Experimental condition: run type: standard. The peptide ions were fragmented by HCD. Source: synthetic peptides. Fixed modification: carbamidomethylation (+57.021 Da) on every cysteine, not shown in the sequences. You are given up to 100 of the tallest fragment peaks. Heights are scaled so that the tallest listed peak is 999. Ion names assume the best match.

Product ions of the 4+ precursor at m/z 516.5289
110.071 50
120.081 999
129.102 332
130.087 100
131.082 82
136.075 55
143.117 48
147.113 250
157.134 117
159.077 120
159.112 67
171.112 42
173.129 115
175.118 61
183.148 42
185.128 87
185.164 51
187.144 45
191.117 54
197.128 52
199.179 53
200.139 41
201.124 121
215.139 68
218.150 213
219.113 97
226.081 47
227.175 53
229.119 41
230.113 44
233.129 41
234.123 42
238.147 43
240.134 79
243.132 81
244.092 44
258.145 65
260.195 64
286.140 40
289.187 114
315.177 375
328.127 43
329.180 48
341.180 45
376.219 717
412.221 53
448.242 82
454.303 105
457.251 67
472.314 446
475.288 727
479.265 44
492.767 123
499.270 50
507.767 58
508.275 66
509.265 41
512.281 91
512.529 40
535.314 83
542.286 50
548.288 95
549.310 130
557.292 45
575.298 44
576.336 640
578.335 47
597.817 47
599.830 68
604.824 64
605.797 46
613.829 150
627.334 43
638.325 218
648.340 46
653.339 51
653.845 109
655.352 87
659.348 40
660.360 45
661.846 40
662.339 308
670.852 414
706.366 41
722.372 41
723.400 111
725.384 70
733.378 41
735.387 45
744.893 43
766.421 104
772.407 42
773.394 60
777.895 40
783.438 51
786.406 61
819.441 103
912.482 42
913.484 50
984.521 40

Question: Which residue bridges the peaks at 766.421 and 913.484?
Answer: Peak-to-peak difference 147.063; matches phenylalanine (F), residue mass 147.068.

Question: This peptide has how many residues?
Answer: The peptide is 19 residues long.

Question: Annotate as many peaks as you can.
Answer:
  120.081 immonium F
  129.102 y1-H2O
  130.087 y1-NH3
  131.082 a2
  147.113 y1
  157.134 int AL-CO
  159.077 b2
  185.128 int AL
  191.117 int FA-CO
  200.139 y2-H2O
  201.124 y2-NH3
  215.139 int LE-CO
  218.150 y2
  219.113 int FA
  226.081 int EN-H2O
  230.113 int SAA
  238.147 y5²⁺
  240.134 int EK-H2O
  243.132 int LE
  244.092 int EN
  258.145 int EK
  289.187 y3
  315.177 b3
  329.180 int VSAA
  376.219 y4
  448.242 b8-H2O²⁺
  457.251 b8²⁺
  475.288 y5
  492.767 b9²⁺
  549.310 b10²⁺
  576.336 y6
  604.824 b11-H2O²⁺
  613.829 b11²⁺
  638.325 b6
  661.846 b12-H2O²⁺
  662.339 b12-NH3²⁺
  670.852 b12²⁺
  723.400 y7
  735.387 b13-H2O²⁺
  766.421 b7
  819.441 y8-H2O
  913.484 b8
  984.521 b9

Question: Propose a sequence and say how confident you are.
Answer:
* SARPPEKFALENFTVSAAK (confidence 99%)

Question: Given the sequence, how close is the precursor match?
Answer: Theoretical m/z = 516.5285, thus error = +0.8 ppm.

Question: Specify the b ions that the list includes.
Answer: b2, b3, b6, b7, b8, b9, b10, b11 and b12.

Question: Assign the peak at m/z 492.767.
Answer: The signal at m/z 492.767 is annotated b9²⁺: the first 9 residues (SARPPEKFA), charge 2+.